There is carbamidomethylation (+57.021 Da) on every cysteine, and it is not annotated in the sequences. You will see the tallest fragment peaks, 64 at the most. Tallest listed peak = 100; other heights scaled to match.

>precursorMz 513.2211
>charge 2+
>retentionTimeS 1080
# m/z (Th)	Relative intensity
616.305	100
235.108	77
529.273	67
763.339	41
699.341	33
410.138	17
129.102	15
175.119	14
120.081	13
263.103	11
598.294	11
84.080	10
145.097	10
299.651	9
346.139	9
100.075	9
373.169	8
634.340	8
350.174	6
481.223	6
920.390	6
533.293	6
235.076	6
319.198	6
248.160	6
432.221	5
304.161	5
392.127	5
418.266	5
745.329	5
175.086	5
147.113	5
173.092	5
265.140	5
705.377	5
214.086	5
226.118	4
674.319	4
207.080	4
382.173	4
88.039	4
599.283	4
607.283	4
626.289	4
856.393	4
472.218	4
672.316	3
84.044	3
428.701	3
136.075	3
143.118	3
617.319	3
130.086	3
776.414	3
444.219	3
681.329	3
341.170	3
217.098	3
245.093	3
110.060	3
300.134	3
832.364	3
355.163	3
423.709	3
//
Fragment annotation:
84.04: imm E-H2O
88.04: a1
120.08: imm F
175.12: y1
207.08: int(M(+15.99)S-CO)
226.12: int(PQ)
235.08: int(M(+15.99)S)
235.11: a2
245.09: b2-H2O
263.10: b2
265.14: y4²⁺
299.65: y5-H2O²⁺
304.16: y2
346.14: b3-CH4SO
350.17: y6-CH4SO²⁺
355.16: int(PQE)
373.17: y6-H2O²⁺
382.17: y6²⁺
392.13: b3-H2O
410.14: b3
432.22: y3
481.22: prec-CH4SO²⁺
529.27: y4
598.29: y5-H2O
599.28: y5-NH3
616.31: y5
699.34: y6-CH4SO
745.33: y6-H2O
763.34: y6
Candidate sequences:
  DFM(+15.99)SPQER (very strong)
Modifications: oxidation on M3 | Mass error: -0.7 ppm | Share of listed intensity explained: 74% | Protein: Protein TIC 100 (KIW84_057159, A0A9D4X3G5) | Species: Pisum sativum | Observed mass: 1024.428 Da | Stretches of unproven order: D1-F2

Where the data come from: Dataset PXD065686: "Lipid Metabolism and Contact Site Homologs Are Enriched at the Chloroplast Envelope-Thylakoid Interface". This one is from Lathyrus oleraceus. Conditions of this sample: material: chloroplast membrane fraction; extract: sucrose gradient membrane fraction, in-gel tryptic digest. Proteolysis was carried out with trypsin. Acquisition was done on Orbitrap Eclipse.